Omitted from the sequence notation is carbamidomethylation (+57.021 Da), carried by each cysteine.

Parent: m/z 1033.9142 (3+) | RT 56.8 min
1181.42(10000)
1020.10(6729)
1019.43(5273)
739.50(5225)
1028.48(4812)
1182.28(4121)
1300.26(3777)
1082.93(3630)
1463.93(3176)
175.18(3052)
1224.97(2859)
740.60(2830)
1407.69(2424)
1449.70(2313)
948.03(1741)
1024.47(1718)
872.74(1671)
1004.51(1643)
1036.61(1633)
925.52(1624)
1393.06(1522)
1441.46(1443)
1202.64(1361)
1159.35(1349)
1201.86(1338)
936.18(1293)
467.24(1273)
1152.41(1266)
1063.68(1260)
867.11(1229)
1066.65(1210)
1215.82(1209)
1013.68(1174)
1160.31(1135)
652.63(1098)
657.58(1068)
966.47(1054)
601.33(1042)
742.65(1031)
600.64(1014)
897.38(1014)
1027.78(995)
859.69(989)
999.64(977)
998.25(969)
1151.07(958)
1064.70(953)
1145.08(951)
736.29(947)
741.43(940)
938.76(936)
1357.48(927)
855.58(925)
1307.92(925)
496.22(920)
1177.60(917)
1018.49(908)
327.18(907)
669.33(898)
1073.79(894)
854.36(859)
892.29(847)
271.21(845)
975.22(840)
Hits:
* TTGGPAPVVRPAIAGVATTTSLRADSPPAVIR | probable, 90%
Theoretical neutral mass: 3098.7200 Da
Precursor mass error: +0.2 ppm
Matched intensity: 38%
Cleavages seen: 11 of 31
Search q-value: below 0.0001
Organism: Mus musculus
Observed mass: 3098.721 Da
Interpreted peaks: 175.18: y1; 271.21: y2-NH3; 467.24: b6-H2O; 652.63: y6; 739.50: y7; 740.60: y7 M+1; 742.65: y14^2; 854.36: y8; 859.69: b19^2; 872.74: y26^3; 925.52: y9; 1063.68: y10-H2O; 1064.70: y10-H2O M+1; 1073.79: y22-H2O^2; 1082.93: y22^2; 1181.42: b25^2; 1215.82: b26-H2O^2; 1224.97: b26^2; 1357.48: b29^2; 1449.70: y30^2

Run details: Sample species: Mus musculus. The proteins had been digested by trypsin. Low-resolution MS/MS; allow 0.5 m/z on fragment masses.